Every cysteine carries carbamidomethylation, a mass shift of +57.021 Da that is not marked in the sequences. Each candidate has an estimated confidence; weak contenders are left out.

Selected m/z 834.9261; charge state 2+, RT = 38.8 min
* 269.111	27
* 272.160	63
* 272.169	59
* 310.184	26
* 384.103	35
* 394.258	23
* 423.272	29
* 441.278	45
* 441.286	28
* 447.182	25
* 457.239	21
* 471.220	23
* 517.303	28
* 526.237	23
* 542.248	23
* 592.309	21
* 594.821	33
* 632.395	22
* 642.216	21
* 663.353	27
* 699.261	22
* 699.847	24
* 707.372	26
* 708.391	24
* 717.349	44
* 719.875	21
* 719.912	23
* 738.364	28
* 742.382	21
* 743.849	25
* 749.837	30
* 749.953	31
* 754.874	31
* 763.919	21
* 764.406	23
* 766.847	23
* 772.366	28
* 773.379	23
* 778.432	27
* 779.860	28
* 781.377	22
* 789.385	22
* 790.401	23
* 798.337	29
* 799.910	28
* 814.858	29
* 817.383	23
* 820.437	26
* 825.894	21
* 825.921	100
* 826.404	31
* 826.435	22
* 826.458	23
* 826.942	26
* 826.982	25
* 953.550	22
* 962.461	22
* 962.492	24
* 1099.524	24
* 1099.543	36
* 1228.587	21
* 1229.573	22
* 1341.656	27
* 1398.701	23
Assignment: AAGKIEHEWFEVPR 0.90
Calculated mass: 1667.8420 Da
Mass error: -2.6 ppm
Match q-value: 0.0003
Protein: Dihydromethanophenazine:CoB--CoM heterodisulfide reductase subunit D (NEF87_004857, A0ABY6HYH4)
Position in protein: 334-347
Peaks accounted for:
272.169 → y2
310.184 → b4-H2O
423.272 → b5-H2O
441.286 → b5
707.372 → b7
754.874 → y12-H2O^2
790.401 → y13-H2O^2
825.921 → precursor-H2O^2
826.404 → precursor-NH3^2
962.461 → y7
1099.524 → y8
1228.587 → y9
1341.656 → y10

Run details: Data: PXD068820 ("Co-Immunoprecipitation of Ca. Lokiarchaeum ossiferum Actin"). The sample material stems from Candidatus Lokiarchaeum ossiferum. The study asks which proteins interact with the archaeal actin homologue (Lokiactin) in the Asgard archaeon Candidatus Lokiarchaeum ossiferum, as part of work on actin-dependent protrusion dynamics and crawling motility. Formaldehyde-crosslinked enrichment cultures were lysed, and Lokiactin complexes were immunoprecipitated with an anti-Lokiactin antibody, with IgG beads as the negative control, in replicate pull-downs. Sample conditions: material: formaldehyde-crosslinked cell lysate; treatment: anti-Lokiactin antibody pull-down; extract: immunoprecipitation, on-bead digest. The protein sample was treated with trypsin for digestion. For these measurements the instrument was timsTOF HT.